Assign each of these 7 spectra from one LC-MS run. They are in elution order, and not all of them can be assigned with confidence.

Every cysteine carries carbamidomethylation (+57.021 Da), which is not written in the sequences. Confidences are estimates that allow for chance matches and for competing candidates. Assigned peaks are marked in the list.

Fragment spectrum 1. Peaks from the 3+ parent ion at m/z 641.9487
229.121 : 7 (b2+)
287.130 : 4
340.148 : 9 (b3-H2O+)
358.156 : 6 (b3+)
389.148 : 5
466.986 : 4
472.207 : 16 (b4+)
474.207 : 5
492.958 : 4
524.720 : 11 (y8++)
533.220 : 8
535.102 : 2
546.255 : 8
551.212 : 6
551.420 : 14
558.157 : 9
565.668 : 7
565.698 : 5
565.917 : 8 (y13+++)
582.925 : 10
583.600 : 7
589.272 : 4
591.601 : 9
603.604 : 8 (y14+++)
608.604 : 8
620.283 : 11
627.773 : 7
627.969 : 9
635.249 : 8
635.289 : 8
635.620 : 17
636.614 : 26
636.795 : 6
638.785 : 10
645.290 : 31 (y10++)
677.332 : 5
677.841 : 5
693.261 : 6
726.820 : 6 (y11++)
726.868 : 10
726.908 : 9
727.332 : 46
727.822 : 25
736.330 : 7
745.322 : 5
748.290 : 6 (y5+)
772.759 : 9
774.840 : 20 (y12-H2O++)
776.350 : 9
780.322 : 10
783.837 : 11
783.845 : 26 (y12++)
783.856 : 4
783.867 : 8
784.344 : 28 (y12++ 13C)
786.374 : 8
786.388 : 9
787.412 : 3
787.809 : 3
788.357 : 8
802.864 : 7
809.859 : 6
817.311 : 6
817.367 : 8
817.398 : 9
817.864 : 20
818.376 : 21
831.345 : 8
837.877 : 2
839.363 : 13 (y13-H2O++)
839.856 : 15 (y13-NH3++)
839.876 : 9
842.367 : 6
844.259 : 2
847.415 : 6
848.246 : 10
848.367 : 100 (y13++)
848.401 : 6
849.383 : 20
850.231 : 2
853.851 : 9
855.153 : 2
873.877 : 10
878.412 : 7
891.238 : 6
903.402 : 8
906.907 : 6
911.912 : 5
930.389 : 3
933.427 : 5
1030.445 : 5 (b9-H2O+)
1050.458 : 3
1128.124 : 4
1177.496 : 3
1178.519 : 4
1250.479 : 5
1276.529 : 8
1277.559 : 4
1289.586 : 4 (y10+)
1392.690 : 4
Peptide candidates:
- DIENYIQDGKDDY[Phospho]KK, probability 0.90
Calculated mass: 1922.8299 Da; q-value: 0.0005; Source protein: DNA repair protein RAD50 (RAD50, Q92878); Position in protein: 960-974

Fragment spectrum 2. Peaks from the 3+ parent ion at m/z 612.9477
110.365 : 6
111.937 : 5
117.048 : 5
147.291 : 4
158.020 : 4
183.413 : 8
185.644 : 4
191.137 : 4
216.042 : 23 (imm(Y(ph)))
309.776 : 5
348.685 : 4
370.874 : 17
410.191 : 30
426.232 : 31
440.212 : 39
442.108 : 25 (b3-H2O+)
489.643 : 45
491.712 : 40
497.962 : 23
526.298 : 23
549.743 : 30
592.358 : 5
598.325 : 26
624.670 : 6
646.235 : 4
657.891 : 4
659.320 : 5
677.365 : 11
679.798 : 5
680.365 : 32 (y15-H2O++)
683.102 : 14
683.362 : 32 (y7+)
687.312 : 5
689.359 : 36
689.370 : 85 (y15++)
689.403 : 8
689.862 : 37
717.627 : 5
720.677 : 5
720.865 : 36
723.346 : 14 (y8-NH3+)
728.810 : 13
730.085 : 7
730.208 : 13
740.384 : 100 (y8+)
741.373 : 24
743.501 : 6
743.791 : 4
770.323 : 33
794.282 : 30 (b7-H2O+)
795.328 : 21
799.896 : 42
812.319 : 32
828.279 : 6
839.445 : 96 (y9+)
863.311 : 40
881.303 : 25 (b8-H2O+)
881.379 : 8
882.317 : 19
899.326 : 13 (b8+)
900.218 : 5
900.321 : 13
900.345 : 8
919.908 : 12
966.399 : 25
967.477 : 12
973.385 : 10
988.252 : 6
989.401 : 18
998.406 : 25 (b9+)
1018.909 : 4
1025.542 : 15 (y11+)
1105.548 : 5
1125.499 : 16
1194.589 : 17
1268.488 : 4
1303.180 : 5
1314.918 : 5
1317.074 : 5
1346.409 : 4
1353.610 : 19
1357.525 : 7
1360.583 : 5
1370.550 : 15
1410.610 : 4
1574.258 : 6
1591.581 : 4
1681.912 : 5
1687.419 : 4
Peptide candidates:
- DTY[Phospho]PPSASVVGASVGGHR, probability 0.90
Calculated mass: 1835.8203 Da; Source protein: RNA-binding protein 15 (RBM15, Q96T37); Position in protein: 264-281

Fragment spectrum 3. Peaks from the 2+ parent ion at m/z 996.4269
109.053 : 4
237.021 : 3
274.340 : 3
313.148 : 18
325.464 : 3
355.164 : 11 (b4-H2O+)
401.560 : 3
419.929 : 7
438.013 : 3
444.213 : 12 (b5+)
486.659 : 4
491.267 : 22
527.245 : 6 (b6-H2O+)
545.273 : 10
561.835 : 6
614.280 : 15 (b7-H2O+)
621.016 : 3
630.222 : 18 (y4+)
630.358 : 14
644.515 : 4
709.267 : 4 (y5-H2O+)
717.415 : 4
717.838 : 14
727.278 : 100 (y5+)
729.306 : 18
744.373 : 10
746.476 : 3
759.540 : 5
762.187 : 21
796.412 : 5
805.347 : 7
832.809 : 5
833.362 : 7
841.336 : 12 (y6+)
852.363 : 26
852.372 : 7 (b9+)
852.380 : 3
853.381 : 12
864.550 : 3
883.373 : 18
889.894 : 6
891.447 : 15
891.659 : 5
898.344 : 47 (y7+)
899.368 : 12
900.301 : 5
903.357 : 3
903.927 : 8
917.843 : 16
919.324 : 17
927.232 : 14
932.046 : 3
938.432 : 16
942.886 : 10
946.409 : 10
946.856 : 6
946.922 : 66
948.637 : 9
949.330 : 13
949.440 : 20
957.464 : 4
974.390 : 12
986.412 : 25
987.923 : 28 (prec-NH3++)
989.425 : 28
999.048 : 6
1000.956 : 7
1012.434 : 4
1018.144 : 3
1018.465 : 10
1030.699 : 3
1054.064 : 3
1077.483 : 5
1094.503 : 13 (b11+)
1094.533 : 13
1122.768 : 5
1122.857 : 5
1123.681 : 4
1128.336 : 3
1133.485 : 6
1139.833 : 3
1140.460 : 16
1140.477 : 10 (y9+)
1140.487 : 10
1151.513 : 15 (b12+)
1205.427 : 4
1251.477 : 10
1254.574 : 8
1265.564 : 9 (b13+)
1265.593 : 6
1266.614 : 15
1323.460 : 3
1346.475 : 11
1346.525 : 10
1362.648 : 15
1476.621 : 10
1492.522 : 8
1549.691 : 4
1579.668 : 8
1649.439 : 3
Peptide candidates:
- VDSAATSGYEIGNPPDY[Phospho]R, probability 0.90
Calculated mass: 1990.8310 Da; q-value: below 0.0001; Source protein: Low molecular weight phosphotyrosine protein phosphatase (ACP1, P24666); Position in protein: 42-59

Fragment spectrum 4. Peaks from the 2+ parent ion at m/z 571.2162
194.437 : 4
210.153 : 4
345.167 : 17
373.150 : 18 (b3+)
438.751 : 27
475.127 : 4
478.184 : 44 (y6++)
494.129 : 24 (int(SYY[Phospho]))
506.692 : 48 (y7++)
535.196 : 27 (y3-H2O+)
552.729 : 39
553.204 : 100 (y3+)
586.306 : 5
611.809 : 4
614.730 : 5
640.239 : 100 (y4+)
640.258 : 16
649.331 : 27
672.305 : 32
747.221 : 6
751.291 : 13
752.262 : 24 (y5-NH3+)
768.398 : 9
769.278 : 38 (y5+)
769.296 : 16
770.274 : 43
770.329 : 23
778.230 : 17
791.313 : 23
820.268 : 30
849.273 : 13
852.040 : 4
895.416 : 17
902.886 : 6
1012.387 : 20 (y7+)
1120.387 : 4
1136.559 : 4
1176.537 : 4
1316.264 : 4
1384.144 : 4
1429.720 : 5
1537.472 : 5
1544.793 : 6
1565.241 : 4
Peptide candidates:
- [Acetyl]-SGWESYY[Phospho]K, probability 0.60
- [Acetyl]-SGWESY[Phospho]YK, probability 0.35
Source protein: X-ray repair cross-complementing protein 6 (XRCC6, P12956); Position in protein: 2-9

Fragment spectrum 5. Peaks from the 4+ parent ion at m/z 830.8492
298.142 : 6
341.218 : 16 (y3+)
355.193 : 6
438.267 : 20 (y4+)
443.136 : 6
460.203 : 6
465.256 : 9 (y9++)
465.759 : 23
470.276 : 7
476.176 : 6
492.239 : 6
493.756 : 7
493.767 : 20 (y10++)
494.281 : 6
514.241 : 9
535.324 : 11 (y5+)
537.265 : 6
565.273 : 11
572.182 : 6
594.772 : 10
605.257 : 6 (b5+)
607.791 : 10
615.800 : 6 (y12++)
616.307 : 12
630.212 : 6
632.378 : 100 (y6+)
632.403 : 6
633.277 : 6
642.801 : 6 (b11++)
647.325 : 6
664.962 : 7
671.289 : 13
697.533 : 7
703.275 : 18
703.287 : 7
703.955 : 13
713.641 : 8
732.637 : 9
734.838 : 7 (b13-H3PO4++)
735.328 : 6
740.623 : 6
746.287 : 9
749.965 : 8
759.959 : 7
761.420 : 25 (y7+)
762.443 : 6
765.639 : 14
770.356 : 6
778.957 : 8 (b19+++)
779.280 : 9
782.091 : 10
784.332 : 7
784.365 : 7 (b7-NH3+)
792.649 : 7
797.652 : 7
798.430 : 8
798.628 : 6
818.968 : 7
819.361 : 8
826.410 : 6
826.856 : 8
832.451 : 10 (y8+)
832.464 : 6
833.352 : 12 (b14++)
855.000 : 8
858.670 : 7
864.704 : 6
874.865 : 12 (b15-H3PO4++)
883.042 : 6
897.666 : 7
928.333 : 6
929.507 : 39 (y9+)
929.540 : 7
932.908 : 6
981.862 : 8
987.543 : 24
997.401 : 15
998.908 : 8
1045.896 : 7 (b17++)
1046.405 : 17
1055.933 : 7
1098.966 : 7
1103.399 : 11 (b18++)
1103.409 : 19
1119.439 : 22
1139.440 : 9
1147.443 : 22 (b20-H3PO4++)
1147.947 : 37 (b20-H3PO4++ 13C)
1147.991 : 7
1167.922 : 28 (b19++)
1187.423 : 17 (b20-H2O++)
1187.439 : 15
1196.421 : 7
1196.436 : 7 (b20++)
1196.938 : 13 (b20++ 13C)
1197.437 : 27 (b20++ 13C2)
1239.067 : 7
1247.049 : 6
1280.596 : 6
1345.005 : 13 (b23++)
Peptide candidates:
- RADDFPVRDDPS[Phospho]DVT[Phospho]DEDEGPAEPPPPPK, probability 0.99
Calculated mass: 3319.3595 Da; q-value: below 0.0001; Source protein: Rab-like protein 6 (RABL6, Q3YEC7); Position in protein: 585-613

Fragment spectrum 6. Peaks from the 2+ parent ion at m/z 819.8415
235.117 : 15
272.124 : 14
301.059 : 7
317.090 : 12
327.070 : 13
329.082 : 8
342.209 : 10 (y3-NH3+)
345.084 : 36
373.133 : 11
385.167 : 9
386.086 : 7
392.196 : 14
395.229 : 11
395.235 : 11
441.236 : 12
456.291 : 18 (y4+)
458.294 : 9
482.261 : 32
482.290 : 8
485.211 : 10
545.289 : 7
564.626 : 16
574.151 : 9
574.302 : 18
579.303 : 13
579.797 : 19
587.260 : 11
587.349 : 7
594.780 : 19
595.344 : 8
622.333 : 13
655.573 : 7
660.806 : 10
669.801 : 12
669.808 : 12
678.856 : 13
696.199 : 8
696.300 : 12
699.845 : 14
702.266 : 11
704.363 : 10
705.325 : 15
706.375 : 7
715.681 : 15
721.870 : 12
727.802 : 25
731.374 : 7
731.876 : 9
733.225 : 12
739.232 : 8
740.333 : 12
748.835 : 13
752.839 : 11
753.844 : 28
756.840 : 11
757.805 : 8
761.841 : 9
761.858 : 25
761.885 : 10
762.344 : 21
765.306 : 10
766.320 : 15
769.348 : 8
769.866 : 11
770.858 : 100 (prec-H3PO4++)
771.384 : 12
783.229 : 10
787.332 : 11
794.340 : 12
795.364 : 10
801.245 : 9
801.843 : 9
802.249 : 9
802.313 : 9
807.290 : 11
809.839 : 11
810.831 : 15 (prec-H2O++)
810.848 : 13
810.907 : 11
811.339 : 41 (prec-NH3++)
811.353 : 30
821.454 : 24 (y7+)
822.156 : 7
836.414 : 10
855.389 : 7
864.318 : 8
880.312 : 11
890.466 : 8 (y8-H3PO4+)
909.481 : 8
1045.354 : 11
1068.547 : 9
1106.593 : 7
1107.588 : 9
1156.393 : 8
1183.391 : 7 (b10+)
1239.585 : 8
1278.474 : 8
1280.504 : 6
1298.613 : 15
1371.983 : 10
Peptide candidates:
- S[Phospho]PTSPTS[Phospho]PHMPALR, probability 0.20
- SPTS[Phospho]PTS[Phospho]PHMPALR, probability 0.10
- SPT[Phospho]SPTS[Phospho]PHMPALR, probability 0.10
- S[Phospho]PTS[Phospho]PTSPHMPALR, probability 0.05

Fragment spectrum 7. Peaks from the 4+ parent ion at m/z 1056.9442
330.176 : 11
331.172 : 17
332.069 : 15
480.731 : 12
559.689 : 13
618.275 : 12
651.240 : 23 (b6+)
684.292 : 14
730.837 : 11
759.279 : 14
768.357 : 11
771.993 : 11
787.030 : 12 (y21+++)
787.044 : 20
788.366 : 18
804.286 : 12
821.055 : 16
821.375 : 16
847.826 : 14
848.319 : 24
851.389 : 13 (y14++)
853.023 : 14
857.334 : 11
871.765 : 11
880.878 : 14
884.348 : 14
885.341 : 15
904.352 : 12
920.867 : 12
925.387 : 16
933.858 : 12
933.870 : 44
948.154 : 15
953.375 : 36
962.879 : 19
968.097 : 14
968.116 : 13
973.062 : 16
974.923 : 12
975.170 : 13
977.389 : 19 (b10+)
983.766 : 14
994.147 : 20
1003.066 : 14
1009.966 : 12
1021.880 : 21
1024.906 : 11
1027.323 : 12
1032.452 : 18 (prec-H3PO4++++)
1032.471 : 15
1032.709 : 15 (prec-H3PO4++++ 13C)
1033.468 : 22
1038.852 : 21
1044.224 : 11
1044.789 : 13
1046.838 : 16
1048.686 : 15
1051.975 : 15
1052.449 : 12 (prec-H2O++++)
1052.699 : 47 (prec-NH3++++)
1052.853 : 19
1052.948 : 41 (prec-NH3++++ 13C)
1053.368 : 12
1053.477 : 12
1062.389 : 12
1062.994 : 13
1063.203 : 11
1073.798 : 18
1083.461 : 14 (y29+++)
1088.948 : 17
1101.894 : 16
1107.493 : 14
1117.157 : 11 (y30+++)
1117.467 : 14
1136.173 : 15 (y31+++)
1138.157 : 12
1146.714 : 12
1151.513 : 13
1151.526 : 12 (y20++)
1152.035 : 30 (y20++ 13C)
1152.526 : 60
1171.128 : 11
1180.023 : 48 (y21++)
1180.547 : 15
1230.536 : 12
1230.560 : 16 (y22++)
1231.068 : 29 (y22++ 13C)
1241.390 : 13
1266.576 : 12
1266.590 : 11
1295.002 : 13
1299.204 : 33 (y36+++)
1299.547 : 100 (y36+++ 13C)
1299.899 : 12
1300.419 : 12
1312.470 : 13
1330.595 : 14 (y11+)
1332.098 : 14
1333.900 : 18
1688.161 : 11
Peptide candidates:
- TEVPGS[Phospho]PAGTEGNCQEATGPSTVDTQNEPLDMKEPDEEK, probability 0.70
- T[Phospho]EVPGSPAGTEGNCQEATGPSTVDTQNEPLDMKEPDEEK, probability 0.20
Source protein: Leucine-rich repeat flightless-interacting protein 1 (LRRFIP1, Q32MZ4); Position in protein: 516-554

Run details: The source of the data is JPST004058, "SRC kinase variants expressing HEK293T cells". Sample origin: Homo sapiens. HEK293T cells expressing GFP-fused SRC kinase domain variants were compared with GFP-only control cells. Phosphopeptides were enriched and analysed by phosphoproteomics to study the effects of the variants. The protein sample was treated with trypsin for digestion.